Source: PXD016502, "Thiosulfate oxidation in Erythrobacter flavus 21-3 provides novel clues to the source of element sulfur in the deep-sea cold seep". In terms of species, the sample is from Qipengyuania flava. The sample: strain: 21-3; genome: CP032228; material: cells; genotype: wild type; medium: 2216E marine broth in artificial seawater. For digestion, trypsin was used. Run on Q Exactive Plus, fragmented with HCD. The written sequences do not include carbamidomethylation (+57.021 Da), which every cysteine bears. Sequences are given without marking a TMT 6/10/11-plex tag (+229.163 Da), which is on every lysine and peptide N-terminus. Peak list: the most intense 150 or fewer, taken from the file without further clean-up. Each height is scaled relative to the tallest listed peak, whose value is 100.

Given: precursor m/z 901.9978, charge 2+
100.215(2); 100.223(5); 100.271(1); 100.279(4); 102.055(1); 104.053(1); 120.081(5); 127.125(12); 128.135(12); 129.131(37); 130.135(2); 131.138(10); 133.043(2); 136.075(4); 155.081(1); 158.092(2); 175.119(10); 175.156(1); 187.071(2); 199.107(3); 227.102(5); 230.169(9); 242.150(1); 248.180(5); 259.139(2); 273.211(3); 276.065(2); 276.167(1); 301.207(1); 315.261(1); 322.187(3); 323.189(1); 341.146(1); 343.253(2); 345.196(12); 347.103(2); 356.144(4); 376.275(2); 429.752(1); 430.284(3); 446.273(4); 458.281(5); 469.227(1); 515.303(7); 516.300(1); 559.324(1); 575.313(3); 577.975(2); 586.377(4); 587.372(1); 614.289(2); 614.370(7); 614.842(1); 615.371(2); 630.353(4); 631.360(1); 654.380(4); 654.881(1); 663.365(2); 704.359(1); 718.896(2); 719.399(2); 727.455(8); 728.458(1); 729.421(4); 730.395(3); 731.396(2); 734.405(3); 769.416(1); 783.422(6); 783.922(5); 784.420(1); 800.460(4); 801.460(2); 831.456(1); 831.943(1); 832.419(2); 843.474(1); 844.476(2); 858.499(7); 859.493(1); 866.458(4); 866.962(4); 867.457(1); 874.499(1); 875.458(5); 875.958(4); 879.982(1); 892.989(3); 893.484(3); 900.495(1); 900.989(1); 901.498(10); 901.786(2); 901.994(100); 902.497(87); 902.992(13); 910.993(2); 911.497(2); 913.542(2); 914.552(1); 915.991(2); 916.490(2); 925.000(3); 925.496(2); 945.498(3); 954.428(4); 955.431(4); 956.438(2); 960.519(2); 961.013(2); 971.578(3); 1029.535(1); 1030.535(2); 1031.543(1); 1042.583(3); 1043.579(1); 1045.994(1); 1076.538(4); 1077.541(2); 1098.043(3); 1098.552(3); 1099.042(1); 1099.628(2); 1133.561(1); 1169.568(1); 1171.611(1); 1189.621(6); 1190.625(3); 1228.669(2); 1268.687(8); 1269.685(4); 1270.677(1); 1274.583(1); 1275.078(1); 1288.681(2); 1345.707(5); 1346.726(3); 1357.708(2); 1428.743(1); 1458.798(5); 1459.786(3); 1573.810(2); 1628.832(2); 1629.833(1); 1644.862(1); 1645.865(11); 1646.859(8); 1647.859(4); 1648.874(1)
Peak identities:
m/z 175.119: y1+
m/z 276.167: y2+
m/z 446.273: y4+
m/z 575.313: y5+
m/z 704.359: y6+
m/z 832.419: y7+
m/z 945.498: y8+
m/z 1076.538: y9+
m/z 1189.621: y10+
m/z 1288.681: y11+
m/z 1345.707: y12+
m/z 1458.798: y13+
m/z 345.196: b1+
m/z 458.281: b2+
m/z 515.303: b3+
m/z 614.370: b4+
m/z 727.455: b5+
m/z 858.499: b6+
m/z 971.578: b7+
m/z 1099.628: b8+
m/z 1228.669: b9+
m/z 1357.708: b10+
m/z 1428.743: b11+
m/z 158.092: y1-NH3+
m/z 259.139: y2-NH3+
m/z 1171.611: y10-H2O+
m/z 430.284: a2+
m/z 586.377: a4+
m/z 892.989: prec-H2O++
m/z 901.994: prec++
m/z 102.055: E immonium
m/z 104.053: M immonium
m/z 230.169: tag ion
m/z 127.125: reporter ion
m/z 128.135: reporter ion
m/z 129.131: reporter ion
m/z 130.135: reporter ion
m/z 131.138: reporter ion
m/z 615.371: b4+ 13C
m/z 728.458: b5+ 13C
m/z 893.484: prec-H2O++ 13C
m/z 902.497: prec++ 13C
m/z 902.992: prec++ 13C2
m/z 1077.541: y9+ 13C
m/z 1190.625: y10+ 13C
Best hit: DLGVLMLQEEAVTR
ID confidence: confident
Elemental formula: C75[13C]4H136N19[15N]O25S
Calculated mass: 1801.9811 Da
Matched intensity: 61%
Bonds covered: 13 of 13
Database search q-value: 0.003
Order not fixed by the main ion series: none